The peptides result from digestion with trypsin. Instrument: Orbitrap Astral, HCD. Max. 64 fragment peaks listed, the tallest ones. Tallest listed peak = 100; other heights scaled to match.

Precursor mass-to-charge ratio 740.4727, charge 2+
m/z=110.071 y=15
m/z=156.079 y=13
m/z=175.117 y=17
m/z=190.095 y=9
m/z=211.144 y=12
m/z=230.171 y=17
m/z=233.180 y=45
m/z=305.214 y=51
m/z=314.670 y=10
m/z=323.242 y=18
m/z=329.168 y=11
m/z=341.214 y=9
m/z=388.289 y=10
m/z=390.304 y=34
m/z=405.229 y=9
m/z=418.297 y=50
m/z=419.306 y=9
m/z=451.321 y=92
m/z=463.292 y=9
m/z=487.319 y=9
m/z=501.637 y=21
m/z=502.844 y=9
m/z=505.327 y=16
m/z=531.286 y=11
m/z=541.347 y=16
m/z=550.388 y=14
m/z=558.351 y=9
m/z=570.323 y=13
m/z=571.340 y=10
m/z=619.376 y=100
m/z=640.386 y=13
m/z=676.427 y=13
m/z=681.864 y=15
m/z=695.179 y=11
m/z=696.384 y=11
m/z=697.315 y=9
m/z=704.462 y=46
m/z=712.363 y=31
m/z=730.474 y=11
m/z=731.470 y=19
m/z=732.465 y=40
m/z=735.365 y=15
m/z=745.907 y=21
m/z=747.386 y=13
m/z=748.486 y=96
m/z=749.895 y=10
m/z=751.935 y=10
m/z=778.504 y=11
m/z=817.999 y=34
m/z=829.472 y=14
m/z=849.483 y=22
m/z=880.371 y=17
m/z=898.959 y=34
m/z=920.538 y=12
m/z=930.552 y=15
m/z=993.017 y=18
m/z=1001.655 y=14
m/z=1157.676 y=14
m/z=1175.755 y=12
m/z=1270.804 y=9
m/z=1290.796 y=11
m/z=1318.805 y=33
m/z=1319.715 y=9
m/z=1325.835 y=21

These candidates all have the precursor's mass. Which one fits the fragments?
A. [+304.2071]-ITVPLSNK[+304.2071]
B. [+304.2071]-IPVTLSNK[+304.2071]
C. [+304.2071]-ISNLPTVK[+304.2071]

Choice C, [+304.2071]-ISNLPTVK[+304.2071]. Matched b and y fragment ions: 2 for A, 2 for B and 8 for C.

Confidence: almost certain
Labelled peaks: 305.214: cleaved tag, 390.304: a1, 418.297: b1, 451.321: y1, 487.319: b2-H2O, 505.327: b2, 550.388: y2, 619.376: b3, 704.462: a4, 730.474: y4-H2O, 731.470: parent-H2O^2, 732.465: b4, 748.486: y4, 930.552: b6